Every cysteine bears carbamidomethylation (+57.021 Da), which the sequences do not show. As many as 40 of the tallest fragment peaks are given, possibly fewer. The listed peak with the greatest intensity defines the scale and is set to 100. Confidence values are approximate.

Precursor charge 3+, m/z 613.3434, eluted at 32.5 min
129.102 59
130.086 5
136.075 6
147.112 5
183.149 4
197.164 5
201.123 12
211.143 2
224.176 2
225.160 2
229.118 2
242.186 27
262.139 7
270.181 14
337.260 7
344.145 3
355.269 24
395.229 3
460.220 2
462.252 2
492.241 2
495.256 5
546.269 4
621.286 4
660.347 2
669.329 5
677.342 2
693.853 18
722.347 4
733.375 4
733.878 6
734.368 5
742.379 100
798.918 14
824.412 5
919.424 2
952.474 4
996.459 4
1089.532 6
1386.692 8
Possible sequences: {"LKIPPSIHQFSQSLDK": 0.99}
Chemical formula: C84H136N22O24; Monoisotopic mass: 1837.0098 Da; Share of listed intensity explained: 85%; Bonds covered: 10 of 15; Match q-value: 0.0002
Interpreted peaks: y1 147.112 | y2 262.139 | y4 462.252 | y6 677.342 | y7 824.412 | y8 952.474 | y9 1089.532 | y12 1386.692 | y12++ 693.853 | y13++ 742.379 | y13+++ 495.256 | y14++ 798.918 | b2 242.186 | b3 355.269 | y1-H2O 129.102 | y1-NH3 130.086 | y13-H2O++ 733.375 | b2-H2O 224.176 | b2-NH3 225.160 | b3-H2O 337.260 | internal-IP-CO 183.149 | internal-SI 201.123 | internal-IP 211.143 | internal-LD 229.118 | internal-IPPS 395.229 | internal-PPSIHQ 660.347 | y13-H2O++ 13C 733.878

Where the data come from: The sample: material: salivary glands (mature females); extract: soluble protein, trypsin digest. Proteolytic enzyme: trypsin. Instrument: Q Exactive Plus.